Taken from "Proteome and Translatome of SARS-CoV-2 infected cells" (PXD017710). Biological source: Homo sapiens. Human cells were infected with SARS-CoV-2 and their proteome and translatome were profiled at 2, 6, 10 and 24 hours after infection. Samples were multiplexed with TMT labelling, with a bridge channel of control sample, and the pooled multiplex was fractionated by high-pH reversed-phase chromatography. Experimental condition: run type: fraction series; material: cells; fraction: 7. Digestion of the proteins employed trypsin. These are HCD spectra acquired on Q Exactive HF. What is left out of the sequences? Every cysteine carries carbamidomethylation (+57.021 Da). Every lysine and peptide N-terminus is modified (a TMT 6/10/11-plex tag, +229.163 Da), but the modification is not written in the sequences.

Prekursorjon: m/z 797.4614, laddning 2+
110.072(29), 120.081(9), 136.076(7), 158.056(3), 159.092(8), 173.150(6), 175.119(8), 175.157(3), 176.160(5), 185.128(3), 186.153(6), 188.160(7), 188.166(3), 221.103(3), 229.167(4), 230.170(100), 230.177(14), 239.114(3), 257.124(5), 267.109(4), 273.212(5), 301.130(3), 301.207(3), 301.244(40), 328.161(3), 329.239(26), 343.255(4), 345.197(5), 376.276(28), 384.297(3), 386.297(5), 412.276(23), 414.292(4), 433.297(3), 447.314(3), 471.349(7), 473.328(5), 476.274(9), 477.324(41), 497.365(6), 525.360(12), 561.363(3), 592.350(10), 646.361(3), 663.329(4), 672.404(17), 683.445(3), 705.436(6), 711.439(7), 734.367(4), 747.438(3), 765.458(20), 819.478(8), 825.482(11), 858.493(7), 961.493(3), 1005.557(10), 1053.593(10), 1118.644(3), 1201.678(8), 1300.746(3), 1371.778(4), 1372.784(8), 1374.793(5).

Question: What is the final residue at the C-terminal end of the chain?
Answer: That is lysine (K).

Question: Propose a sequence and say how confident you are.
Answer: VM[Oxidation]IWNLDTK
Probability correct: 0.99

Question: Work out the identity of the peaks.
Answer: 230.170 (intact tag), 477.324 (y2), 301.244 (a1), 376.276 (y1), 329.239 (b1), 412.276 (b2-CH4SO), 765.458 (precursor-CH4SO 2+), 525.360 (b3-CH4SO), 825.482 (b5-CH4SO), 1005.557 (y6), 592.350 (y3), 1053.593 (b7-CH4SO), 476.274 (b2), 159.092 (immonium W), 1201.678 (y8-CH4SO), 819.478 (y5), 711.439 (b4-CH4SO), 705.436 (y4), 561.363 (a3), 1118.644 (y7)

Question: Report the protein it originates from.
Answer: Coronin-2A (CORO2A, Q92828), residues 157 to 165.

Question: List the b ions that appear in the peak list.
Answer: b1 and b2.

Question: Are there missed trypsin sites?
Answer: Missed cleavages: none.

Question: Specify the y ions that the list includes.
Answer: y1, y2, y3, y4, y5, y6 and y7.